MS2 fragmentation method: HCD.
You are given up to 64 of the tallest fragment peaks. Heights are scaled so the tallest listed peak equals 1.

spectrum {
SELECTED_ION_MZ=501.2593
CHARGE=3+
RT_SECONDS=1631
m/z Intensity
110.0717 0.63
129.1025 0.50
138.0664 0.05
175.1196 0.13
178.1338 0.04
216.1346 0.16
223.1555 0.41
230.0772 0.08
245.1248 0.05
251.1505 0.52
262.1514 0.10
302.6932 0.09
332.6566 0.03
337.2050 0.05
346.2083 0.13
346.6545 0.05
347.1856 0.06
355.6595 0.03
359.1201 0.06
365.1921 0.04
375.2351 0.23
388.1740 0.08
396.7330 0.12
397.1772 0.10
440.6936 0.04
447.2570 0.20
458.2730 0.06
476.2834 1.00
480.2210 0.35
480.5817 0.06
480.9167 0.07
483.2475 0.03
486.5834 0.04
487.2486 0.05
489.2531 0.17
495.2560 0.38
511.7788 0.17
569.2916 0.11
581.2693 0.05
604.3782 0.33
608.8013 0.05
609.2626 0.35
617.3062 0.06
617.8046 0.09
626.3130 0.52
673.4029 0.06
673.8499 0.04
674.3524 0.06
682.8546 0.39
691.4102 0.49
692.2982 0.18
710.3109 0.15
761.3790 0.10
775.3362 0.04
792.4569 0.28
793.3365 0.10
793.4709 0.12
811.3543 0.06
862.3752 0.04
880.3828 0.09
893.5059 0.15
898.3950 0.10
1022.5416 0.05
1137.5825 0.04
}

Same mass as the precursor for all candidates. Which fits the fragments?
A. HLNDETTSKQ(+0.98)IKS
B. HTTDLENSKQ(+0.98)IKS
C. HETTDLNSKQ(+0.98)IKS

A, that is, HLNDETTSKQ(+0.98)IKS. Per candidate, the matched b and y ions number 21 for A, 6 for B and 6 for C.

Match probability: 0.90
Ions assigned:
immonium H: 110.0717
y2-H2O: 216.1346
a2: 223.1555
internal ND: 230.0772
b2: 251.1505
y5^2: 302.6932
a3: 337.2050
y6^2: 346.2083
b6-H2O^2: 346.6545
b3-H2O: 347.1856
b6^2: 355.6595
b3: 365.1921
y7^2: 396.7330
b7-H2O^2: 397.1772
b8-H2O^2: 440.6936
y8^2: 447.2570
y4-H2O: 458.2730
y4: 476.2834
b4: 480.2210
prec-H2O^3: 495.2560
y9^2: 511.7788
y10^2: 569.2916
a5: 581.2693
y5: 604.3782
b5: 609.2626
y11-H2O^2: 617.3062
y11-NH3^2: 617.8046
y11^2: 626.3130
y6-H2O: 673.4029
y12-H2O^2: 673.8499
y12-NH3^2: 674.3524
y12^2: 682.8546
y6: 691.4102
b6-H2O: 692.2982
b6: 710.3109
y7: 792.4569
b7-H2O: 793.3365
b7: 811.3543
b8-H2O: 880.3828
y8: 893.5059
b8: 898.3950
y9: 1022.5416
y10: 1137.5825